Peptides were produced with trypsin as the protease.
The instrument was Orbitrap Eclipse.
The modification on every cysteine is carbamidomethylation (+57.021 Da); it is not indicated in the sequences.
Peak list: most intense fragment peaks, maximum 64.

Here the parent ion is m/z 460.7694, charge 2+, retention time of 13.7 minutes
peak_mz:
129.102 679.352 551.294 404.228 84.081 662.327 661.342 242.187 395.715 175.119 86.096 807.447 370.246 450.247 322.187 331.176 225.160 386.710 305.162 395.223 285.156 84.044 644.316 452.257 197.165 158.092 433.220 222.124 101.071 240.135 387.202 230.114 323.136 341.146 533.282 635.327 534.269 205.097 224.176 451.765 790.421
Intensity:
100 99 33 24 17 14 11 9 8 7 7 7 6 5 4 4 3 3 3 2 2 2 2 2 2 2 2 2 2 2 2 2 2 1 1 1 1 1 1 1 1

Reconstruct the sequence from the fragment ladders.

Precursor m/z 460.7694, charge 2+, neutral mass 919.524 Da.

y ions in order from the C-terminus, measured from water plus a proton (19.018):
y1 175.119: +156.101 = R
y2 322.187: +147.068 = F
y3 450.247: +128.060 = Q
y4 551.294: +101.047 = T
y5 679.352: +128.058 = Q
y6 807.447: +128.095 = K
Step from the final y ion to the whole peptide (MH+): 113.08 = L/I

For the b series, read from the N-terminus and start from a proton (1.007):
b2 242.187: +241.180 = perhaps K + L/I (order unknown)
b3 370.246: +128.059 = Q

The sequence assigned to this spectrum is LKQTQFR, and its computed mass is 919.524 Da. The steps do not tell L from I, so the letters chosen there are not shown by the ladders.

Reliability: very high
Interpreted peaks:
  84.044 immonium Q-NH3
  84.081 immonium K-NH3
  86.096 immonium L/I
  101.071 immonium Q
  158.092 y1-NH3
  175.119 y1
  224.176 b2-H2O
  225.160 b2-NH3
  230.114 int QT
  242.187 b2
  305.162 y2-NH3
  322.187 y2
  331.176 y5-H2O++
  370.246 b3
  395.223 y6-H2O++
  395.715 y6-NH3++
  404.228 y6++
  433.220 y3-NH3
  450.247 y3
  451.765 precursor-H2O++
  452.257 precursor-NH3++
  533.282 y4-H2O
  534.269 y4-NH3
  551.294 y4
  661.342 y5-H2O
  662.327 y5-NH3
  679.352 y5
  790.421 y6-NH3
  807.447 y6